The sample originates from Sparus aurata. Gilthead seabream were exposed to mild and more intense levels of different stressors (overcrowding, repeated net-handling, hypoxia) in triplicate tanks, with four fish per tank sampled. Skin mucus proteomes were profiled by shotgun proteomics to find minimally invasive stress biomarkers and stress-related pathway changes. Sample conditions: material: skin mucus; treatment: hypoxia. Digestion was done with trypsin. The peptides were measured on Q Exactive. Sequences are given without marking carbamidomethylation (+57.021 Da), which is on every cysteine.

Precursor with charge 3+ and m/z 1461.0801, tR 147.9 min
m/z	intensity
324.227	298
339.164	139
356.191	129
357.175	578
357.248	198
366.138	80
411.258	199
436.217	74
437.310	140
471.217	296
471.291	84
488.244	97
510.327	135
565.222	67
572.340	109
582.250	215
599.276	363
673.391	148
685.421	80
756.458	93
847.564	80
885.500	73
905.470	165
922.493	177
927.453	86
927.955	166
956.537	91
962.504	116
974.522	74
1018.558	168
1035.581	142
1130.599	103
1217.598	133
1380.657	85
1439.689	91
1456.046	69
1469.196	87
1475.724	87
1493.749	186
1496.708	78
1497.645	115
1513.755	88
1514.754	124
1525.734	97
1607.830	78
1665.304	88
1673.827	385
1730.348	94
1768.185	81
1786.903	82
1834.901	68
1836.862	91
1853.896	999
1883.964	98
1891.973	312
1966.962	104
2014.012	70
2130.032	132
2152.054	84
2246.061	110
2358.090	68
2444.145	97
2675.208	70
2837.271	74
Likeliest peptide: NELNQPLLLPSLLVYTEAQDYIPNEHQEYAEALTNPIK 0.99
Molecular formula: C198H306N48O64
Monoisotopic mass: 4380.2165 Da
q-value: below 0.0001
From protein: 1-phosphatidylinositol 4,5-bisphosphate phosphodiesterase (PLCB3, A0A671Z1H4)
Residues: 814-851
Protein's organism: Sparus aurata
Ions assigned: 324.227 [internal PLL], 339.164 [b3-H2O], 356.191 [internal LNQ], 357.175 [b3], 357.248 [y3], 411.258 [internal LLPS], 437.310 [internal PLLL], 471.217 [b4], 471.291 [y4], 510.327 [internal PSLLV], 572.340 [y5], 582.250 [b5-NH3], 599.276 [b5], 673.391 [internal PSLLVY], 685.421 [y6], 756.458 [y7], 885.500 [y8], 905.470 [b8-NH3], 922.493 [b8], 927.453 [y16++], 927.955 [y16++ isotope], 956.537 [y9], 1018.558 [b9-NH3], 1035.581 [b9], 1513.755 [y13], 1514.754 [y13 isotope], 1665.304 [y29-NH3++], 1673.827 [y29++], 1730.348 [y30++], 1786.903 [y31++], 1836.862 [y16-NH3], 1853.896 [y16], 1891.973 [y33++], 1966.962 [y17], 2130.032 [y18], 2444.145 [y21]